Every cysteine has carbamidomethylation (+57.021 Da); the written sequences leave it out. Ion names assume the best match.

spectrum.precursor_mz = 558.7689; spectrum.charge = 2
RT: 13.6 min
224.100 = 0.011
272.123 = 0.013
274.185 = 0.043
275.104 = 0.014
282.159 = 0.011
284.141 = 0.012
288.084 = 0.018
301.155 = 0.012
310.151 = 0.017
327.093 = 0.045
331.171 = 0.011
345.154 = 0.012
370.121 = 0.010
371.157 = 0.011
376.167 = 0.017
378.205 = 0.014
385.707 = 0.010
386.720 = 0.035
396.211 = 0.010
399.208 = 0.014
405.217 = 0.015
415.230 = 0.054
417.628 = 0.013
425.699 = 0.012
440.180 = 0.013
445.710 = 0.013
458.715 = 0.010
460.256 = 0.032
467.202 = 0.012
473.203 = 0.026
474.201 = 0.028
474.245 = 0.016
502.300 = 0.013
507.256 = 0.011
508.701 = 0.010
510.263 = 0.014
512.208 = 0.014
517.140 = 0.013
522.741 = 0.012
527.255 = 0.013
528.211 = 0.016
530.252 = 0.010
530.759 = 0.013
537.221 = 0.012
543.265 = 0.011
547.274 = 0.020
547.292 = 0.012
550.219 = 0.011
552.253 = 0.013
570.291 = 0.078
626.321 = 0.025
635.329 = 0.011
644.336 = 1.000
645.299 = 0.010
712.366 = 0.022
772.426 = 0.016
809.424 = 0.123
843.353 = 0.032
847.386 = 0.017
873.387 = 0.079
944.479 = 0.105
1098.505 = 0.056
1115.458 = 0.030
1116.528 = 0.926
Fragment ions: 644.336: y(6), 1116.528: precursor, 944.479: y(9), 415.230: y(8)++, 327.093: b(4)-H2O, 274.185: y(2), 386.720: y(7)++, 460.256: y(4), 843.353: b(9), 473.203: b(5), 626.321: y(6)-H2O, 288.084: b(3), 772.426: y(7), 378.205: y(7)-NH3++, 547.292: y(5), 371.157: int(PSGE), 530.252: y(10)++
Best hit: GDDGKPSGEVR (prob. 99%)
Mods: none | Calculated monoisotopic mass: 1115.5207 Da | Error: +2.3 ppm | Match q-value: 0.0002 | Precursor neutral mass: 1115.523 Da

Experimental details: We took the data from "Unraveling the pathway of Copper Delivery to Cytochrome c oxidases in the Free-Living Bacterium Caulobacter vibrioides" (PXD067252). The sample was sourced from Caulobacter vibrioides NA1000. Recorded for this sample: strain: NA1000; material: whole cells. Digestion protease: trypsin. Instrument: timsTOF Pro.